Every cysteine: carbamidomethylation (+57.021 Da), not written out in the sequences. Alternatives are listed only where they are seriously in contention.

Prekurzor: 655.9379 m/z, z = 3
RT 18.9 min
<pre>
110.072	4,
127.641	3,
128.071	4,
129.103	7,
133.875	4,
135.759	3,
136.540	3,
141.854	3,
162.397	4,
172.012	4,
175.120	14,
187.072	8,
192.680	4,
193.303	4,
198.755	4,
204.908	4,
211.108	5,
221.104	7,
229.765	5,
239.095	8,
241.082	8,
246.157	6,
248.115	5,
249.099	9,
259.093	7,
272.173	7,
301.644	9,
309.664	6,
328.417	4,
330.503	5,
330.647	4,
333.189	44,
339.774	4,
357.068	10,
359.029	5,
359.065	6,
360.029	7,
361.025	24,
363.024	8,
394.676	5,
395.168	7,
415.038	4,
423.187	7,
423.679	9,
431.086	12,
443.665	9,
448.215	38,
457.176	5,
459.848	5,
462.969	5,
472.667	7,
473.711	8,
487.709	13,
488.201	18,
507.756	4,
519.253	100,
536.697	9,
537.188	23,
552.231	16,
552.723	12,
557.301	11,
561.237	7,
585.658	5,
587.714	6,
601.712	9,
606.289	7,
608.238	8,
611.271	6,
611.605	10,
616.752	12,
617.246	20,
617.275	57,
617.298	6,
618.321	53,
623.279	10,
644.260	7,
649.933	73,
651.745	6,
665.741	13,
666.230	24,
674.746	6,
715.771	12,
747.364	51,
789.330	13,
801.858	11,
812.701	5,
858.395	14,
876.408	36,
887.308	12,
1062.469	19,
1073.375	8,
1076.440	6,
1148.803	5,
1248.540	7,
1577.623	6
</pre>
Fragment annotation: y1 at 175.120 | y2 at 246.157 | y3 at 333.189 | y4 at 448.215 | y5 at 519.253 | y6 at 618.321 | y6^2 at 309.664 | y7 at 747.364 | y8 at 876.408 | y10 at 1062.469 | y12 at 1248.540 | b11^2 at 674.746 | y8-18 at 858.395 | y15-98^2 at 801.858 | b2-18 at 248.115 | b2-17 at 249.099 | b7-17 at 887.308 | b7-18^2 at 443.665 | b8-17^2 at 472.667 | b9-17 at 1073.375 | b9-18^2 at 536.697 | b9-17^2 at 537.188 | b10-98^2 at 561.237 | b10-17^2 at 601.712 | b11-18^2 at 665.741 | b11-17^2 at 666.230 | b12-17^2 at 715.771 | precursor-98^3 at 623.279 | precursor-18^3 at 649.933 | int. GE at 187.072 | int. EE-18 at 241.082 | int. EE at 259.093 | immonium H at 110.072
Candidate: QHRES[Phospho]GEGEEEVADSAR
Match confidence: 99%
Close rivals: -
Monoisotopic mass: 1964.7861 Da
Mass error: +2.9 ppm
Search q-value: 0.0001
Protein: Leucine-rich repeat-containing protein 47 (Lrrc47, Q505F5)
Location: 289-305
Residues the ladder does not order: Q1-S5, G6-E7, G8-E9

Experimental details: Sample origin: Mus musculus. Sample details: material: cerebellar neural progenitor cells (primary culture); extract: phosphopeptides. Cleavage enzyme: trypsin. The data come from LTQ Orbitrap Elite.